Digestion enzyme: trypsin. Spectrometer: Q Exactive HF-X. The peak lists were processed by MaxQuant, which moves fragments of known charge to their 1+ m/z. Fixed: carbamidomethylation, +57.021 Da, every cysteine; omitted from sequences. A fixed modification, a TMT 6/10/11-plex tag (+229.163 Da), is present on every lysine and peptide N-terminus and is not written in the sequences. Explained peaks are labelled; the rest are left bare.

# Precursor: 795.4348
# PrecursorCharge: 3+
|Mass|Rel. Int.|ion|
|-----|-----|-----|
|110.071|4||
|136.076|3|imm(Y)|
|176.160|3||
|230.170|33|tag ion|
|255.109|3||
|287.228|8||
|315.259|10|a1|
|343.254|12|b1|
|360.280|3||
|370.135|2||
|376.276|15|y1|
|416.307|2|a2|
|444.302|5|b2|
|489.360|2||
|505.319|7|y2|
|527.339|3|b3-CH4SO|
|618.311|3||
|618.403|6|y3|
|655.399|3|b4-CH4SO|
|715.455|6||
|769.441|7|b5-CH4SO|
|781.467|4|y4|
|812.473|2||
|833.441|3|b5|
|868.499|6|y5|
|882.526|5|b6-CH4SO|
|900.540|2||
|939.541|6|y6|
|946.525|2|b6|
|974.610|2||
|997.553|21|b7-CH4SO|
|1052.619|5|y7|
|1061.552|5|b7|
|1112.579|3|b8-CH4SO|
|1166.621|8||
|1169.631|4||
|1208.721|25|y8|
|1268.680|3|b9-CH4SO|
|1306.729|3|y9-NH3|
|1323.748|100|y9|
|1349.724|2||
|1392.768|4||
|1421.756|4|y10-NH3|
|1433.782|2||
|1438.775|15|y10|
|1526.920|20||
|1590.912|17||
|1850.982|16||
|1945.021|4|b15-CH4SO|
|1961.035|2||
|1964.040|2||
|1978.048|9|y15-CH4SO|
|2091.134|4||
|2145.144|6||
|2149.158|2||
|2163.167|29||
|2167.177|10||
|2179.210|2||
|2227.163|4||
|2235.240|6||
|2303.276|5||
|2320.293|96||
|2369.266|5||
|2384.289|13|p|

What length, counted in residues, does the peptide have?
The peptide has 16 residues.

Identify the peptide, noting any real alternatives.
ITM[Oxidation]QNLN[Deamidated]DRLASYLEK
Reliability: 99%

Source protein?
Keratin, type I cytoskeletal 13 (KRT13, P13646), residues 106 to 121.

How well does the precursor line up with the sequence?
Since the calculated m/z is 795.4347, the error works out to +0.1 ppm.

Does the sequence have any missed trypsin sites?
Number missed: 1, directly after R9.